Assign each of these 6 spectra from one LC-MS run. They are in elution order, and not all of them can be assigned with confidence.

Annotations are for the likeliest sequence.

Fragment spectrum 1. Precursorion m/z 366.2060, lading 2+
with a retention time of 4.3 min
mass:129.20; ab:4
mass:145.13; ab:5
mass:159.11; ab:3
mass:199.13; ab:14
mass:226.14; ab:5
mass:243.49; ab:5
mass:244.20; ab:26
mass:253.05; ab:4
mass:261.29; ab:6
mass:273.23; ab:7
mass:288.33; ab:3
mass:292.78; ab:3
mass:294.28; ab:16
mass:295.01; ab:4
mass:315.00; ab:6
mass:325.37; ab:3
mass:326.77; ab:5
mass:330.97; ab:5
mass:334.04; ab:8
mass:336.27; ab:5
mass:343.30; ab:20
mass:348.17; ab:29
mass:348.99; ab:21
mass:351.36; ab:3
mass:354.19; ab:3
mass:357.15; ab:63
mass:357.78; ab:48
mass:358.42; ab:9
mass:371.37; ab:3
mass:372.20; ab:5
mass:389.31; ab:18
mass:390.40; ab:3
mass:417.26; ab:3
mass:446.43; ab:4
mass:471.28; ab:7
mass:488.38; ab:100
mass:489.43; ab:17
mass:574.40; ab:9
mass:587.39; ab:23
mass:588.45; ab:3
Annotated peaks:
488.38 → y4
357.15 → parent-H2O^2
244.20 → b3
587.39 → y5
343.30 → b4
389.31 → y3
489.43 → y4 isotope
294.28 → y5^2
261.29 → y2
145.13 → b2
226.14 → b3-H2O
129.20 → y1-H2O
588.45 → y5 isotope
390.40 → y3 isotope
371.37 → y3-H2O
Proposed sequence: SGVVQNK
Posterior probability: 98%
Other contenders: nothing close
Modifications: none | Share of listed intensity explained: 59% | Bonds covered: 4 of 6

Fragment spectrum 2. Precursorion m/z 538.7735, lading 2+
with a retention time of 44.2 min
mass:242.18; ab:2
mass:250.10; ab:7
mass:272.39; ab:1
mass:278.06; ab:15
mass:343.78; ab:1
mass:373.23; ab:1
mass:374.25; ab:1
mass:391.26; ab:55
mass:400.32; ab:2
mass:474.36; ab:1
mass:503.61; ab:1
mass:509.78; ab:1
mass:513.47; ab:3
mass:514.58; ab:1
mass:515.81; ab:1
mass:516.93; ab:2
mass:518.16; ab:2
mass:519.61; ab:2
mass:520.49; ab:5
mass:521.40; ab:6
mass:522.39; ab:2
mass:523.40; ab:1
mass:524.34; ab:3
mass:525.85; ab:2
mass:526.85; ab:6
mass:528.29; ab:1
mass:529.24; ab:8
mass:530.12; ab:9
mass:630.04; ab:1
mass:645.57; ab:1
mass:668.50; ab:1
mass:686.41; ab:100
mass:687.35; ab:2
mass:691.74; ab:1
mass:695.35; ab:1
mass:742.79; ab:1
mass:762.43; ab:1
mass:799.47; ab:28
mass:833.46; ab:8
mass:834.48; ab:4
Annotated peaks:
686.41 → y6
391.26 → b3
799.47 → y7
278.06 → b2
530.12 → parent-H2O^2
250.10 → a2
687.35 → y6 isotope
400.32 → y7^2
Proposed sequence: NYIPDELGR
Posterior probability: 90%
Other contenders: nothing close
Modifications: none | Share of listed intensity explained: 74% | Bonds covered: 2 of 8

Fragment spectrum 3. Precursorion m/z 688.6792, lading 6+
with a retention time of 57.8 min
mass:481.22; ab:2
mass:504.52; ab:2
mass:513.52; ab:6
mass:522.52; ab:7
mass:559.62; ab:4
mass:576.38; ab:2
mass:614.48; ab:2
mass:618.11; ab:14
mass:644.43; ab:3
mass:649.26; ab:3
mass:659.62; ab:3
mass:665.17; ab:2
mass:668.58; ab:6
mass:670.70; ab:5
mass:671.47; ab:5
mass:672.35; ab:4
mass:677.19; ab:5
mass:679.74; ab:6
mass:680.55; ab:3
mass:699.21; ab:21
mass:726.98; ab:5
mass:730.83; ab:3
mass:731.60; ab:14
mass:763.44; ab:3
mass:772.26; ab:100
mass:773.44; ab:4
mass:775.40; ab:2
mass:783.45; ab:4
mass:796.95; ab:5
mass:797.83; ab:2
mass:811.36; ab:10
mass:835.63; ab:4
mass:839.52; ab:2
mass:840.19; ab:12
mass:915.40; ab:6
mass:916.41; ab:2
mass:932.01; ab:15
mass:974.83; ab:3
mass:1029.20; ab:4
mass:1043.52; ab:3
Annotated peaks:
772.26 → b7
773.44 → b7 isotope
1043.52 → b10
644.43 → b6
Proposed sequence: KSPPAYQDGVYEPAGQDRPNPFTISEIAHKGESGLGSAR
Posterior probability: 60%
Other contenders: nothing close

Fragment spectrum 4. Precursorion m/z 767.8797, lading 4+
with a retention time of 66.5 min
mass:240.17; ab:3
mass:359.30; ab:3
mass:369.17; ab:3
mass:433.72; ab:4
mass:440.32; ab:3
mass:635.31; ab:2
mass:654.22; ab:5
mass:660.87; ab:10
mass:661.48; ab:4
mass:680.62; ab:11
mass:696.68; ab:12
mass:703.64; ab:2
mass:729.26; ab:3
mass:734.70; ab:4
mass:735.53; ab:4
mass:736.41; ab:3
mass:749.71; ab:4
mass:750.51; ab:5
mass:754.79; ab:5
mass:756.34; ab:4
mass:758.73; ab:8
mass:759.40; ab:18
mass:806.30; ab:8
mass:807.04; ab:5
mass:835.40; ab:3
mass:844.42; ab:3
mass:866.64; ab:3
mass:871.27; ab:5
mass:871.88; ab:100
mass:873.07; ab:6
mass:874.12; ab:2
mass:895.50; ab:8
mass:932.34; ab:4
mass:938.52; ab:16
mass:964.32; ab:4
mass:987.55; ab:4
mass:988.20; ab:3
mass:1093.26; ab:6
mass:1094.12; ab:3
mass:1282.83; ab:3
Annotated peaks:
871.88 → y23^3
938.52 → y25^3
696.68 → y18^3
895.50 → y24^3
806.30 → y21^3
433.72 → y7^2
987.55 → y17^2
440.32 → b4-NH3
359.30 → y3
240.17 → b2-NH3
369.17 → b3-NH3
635.31 → b6-H2O
Proposed sequence: QQEAPVVDDLGTEKVMALYDYSEKSPR
Posterior probability: 90%
Other contenders: nothing close
Modifications: none | Share of listed intensity explained: 54% | Bonds covered: 8 of 26 | Species: Magallana gigas

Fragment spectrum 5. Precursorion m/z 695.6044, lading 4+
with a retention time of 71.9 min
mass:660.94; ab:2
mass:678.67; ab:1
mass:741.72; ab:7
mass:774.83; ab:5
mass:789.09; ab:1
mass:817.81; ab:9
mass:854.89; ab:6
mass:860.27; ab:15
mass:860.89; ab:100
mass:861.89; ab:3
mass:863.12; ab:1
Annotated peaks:
860.89 → y22^3
817.81 → y21^3
741.72 → y19^3
Proposed sequence: TVEEVLEQFKVDEESGLTDEQVKK
Posterior probability: 90%
Other contenders: nothing close
Modifications: none | Share of listed intensity explained: 78% | Bonds covered: 3 of 23 | Species: Magallana gigas

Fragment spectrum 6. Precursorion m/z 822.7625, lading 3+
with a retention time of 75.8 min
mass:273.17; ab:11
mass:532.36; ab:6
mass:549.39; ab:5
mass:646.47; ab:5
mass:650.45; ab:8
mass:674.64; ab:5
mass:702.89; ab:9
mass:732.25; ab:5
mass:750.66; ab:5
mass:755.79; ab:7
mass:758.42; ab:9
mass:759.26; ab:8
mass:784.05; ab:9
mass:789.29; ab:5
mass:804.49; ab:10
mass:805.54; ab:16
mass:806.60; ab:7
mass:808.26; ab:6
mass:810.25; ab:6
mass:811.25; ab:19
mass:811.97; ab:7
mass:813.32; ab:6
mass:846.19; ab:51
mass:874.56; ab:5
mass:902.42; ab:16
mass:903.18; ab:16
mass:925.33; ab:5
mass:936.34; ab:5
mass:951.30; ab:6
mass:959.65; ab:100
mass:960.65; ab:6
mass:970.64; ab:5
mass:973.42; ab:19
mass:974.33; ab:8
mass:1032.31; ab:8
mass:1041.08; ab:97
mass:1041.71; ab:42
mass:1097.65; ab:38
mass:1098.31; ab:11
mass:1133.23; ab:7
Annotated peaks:
959.65 → y17^2
1041.08 → y18^2
846.19 → y15^2
1097.65 → y19^2
902.42 → y16^2
273.17 → b3
758.42 → b7-H2O
1133.23 → y20^2
755.79 → y20^3
532.36 → b5-NH3
789.29 → y14^2
549.39 → b5
Proposed sequence: SNALYNLNNAFEVAEEKLGLTR
Posterior probability: 90%
Other contenders: nothing close
Modifications: none | Share of listed intensity explained: 57% | Bonds covered: 7 of 21

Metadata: The biological material was derived from Magallana gigas. Conditions of this sample: material: gill mitochondria. Proteolysis was carried out with trypsin. Which fragmentation method? CID. Fragments were measured at unit resolution, so match them within 0.5 m/z.